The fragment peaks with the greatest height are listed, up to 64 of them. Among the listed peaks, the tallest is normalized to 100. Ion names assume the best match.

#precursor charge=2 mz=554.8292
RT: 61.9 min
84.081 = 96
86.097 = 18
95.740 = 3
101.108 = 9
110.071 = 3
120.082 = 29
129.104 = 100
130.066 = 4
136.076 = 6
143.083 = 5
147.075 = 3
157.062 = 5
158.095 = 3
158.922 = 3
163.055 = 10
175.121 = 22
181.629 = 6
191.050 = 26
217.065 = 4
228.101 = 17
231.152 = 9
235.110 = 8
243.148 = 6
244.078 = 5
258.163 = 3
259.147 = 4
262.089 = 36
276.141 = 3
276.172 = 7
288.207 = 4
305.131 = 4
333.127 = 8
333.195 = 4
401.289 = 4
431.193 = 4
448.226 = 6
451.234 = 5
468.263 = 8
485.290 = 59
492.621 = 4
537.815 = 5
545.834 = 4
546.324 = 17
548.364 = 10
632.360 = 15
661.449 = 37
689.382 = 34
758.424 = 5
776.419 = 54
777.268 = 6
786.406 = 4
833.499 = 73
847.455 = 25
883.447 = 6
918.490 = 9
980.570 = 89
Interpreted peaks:
175.12,y1 +R
288.21,y2 +L
401.29,y3 +L
548.36,y4 +F
661.45,y5 +L
833.50,y7 +GD
980.57,y8 +F
276.17,b2 +KF
333.20,b3 +G
448.23,b4 +D
158.10,y1-NH3
258.16,b2-H2O
259.15,b2-NH3
431.19,b4-NH3
101.11,a1
545.83,p-H2O++
546.32,p-NH3++
84.08,K-NH3 immonium
86.10,L/I immonium
120.08,F immonium
What it could be:
- KFGDLFLLR | 99%
PTMs: none; Formula: C54H85N13O12; Theoretical neutral mass: 1107.6441 Da; Mass error: -0.2 ppm; Explained intensity: 46%; Bond coverage: 8 of 8; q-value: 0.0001; Precursor neutral mass: 1107.644 Da; Residues the ladder does not order: none

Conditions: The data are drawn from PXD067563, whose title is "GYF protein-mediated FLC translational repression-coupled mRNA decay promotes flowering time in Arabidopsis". Material from Arabidopsis thaliana was analysed. Sample details: material: seedlings; time: 1 week old; genotype: wild type; treatment: GFP-Trap pull-down; extract: GFP-Trap immunoprecipitate, on-bead digest. The peptides come from proteins digested with trypsin. Data were collected with HCD fragmentation on Orbitrap Eclipse.